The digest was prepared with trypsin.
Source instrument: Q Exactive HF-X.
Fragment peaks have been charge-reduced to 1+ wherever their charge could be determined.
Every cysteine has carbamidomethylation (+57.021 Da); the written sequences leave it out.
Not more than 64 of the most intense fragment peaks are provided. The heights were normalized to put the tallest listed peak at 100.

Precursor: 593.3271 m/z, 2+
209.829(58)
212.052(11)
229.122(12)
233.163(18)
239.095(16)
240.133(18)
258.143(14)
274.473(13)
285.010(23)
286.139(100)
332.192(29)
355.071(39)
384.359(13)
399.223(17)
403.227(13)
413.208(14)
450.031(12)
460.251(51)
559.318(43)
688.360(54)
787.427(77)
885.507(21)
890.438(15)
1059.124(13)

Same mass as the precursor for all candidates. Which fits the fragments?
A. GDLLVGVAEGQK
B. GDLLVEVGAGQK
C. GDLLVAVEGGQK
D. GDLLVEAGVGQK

Option B, GDLLVEVGAGQK. Count the b and y ions that match: 5 for A, 8 for B, 5 for C and 6 for D.

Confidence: 99%
Peak annotations: 332.192 [y3]; 403.227 [y4]; 460.251 [y5]; 559.318 [y6]; 688.360 [y7]; 787.427 [y8]; 286.139 [b3]; 399.223 [b4]; 258.143 [a3]